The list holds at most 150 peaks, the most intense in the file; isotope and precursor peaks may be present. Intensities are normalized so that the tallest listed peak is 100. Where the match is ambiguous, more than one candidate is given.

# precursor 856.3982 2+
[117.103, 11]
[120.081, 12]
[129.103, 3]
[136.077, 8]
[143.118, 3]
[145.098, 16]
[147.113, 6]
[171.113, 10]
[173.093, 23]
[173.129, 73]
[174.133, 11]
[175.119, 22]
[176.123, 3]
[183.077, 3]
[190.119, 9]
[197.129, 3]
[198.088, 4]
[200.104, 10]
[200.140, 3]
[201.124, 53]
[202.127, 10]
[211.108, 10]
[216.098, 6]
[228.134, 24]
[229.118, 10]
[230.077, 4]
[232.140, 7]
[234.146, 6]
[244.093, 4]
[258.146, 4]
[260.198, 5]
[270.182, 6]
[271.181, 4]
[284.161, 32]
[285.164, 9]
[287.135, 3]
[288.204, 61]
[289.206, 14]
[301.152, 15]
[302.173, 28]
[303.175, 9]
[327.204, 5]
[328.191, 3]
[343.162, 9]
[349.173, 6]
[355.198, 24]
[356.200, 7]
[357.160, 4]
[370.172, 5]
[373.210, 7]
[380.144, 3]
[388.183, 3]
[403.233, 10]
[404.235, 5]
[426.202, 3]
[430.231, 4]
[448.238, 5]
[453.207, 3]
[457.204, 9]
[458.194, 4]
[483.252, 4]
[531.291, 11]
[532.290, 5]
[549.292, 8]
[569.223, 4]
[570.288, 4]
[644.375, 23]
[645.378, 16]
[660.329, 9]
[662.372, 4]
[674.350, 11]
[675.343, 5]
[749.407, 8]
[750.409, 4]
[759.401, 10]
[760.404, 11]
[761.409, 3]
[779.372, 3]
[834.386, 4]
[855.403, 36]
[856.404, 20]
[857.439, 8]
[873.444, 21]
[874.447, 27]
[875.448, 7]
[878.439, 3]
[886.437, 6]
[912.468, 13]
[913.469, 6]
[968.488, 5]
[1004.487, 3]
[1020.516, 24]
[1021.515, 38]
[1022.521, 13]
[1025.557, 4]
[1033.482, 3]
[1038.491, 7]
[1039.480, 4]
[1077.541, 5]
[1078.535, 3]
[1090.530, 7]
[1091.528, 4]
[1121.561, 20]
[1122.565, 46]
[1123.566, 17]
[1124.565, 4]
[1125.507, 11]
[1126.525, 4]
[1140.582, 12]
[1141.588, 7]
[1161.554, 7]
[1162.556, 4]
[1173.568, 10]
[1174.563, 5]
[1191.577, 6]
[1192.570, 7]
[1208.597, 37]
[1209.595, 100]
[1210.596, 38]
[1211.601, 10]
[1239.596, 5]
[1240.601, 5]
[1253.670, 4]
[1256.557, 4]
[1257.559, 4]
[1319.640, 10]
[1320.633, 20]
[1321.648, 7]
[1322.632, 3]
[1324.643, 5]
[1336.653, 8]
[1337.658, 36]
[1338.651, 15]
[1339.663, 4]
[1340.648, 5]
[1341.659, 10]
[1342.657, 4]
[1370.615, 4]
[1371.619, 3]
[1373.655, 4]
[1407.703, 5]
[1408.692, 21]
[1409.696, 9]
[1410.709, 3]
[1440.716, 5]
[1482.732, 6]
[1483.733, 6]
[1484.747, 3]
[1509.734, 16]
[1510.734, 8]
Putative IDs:
  IDINMSGFNETDDLK (90%)
Precursor mass error: +2.8 ppm | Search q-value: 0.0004 | Species: Homo sapiens | Measured neutral mass: 1710.782 Da
Annotated peaks: 201.124 a2; 856.404 parent 2+; 120.081 imm. F; 1125.507 y10; 229.118 b2; 202.127 a2 M+1; 211.108 b2-H2O; 1038.491 y9; 147.113 y1; 260.198 y2; 834.386 y7; 1370.615 y12; 1256.557 y11; 1257.559 y11 M+1; 1371.619 y12 M+1; 129.103 y1-H2O
Another precursor seems to contribute: VQNDIDIYSLTVDSK (2+, m/z 855.43): 228.134 b2; 234.146 y2; 349.173 y3; 457.204 b4; 549.292 y5; 570.288 b5; 662.372 y6; 749.407 y7; 912.468 y8; 1025.557 y9; 1140.582 y10; 1253.670 y11; 1482.732 y13

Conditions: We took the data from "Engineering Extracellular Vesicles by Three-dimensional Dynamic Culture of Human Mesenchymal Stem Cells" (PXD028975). The biological source of the sample is Homo sapiens. Experimental condition: strain: primary bone marrow mesenchymal stem cells; material: extracellular vesicles from conditioned medium; treatment: 3D dynamic aggregate culture; medium: alpha-MEM with 10% EV-depleted fetal bovine serum; extract: PEG precipitation, S-trap digest, high pH reversed-phase fractionation. Cleaved with trypsin. The instrument used was Q Exactive HF.